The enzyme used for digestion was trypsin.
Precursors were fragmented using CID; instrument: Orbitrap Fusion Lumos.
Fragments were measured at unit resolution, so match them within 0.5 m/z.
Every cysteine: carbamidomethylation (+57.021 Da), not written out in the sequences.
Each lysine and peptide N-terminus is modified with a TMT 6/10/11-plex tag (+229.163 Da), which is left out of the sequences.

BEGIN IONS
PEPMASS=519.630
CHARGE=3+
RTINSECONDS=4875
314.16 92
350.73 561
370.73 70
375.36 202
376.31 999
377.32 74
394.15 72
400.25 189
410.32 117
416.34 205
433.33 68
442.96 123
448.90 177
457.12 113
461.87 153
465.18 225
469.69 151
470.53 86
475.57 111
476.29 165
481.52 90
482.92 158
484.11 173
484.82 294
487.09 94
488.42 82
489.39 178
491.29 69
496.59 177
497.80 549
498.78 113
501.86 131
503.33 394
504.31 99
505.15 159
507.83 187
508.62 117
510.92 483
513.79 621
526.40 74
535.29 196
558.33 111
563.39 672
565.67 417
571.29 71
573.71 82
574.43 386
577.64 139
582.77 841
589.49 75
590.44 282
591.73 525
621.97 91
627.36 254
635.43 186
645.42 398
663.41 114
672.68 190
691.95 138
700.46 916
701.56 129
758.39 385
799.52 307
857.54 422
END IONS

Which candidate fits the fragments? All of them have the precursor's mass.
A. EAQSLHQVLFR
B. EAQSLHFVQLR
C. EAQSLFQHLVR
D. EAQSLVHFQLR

Selected: D, EAQSLVHFQLR. b and y ions matched: 7 for A, 10 for B, 7 for C and 15 for D.

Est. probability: 0.99
Fragment ions: 350.73 y5^2+, 416.34 y3, 457.12 y7^2+, 491.29 y8-18^2+, 497.80 b7^2+, 513.79 prec-18^3+, 558.33 b3, 563.39 y4, 571.29 b8^2+, 627.36 b4-18, 635.43 b9^2+, 645.42 b4, 691.95 b10^2+, 700.46 y5, 701.56 y5 13C, 758.39 b5, 799.52 y6, 857.54 b6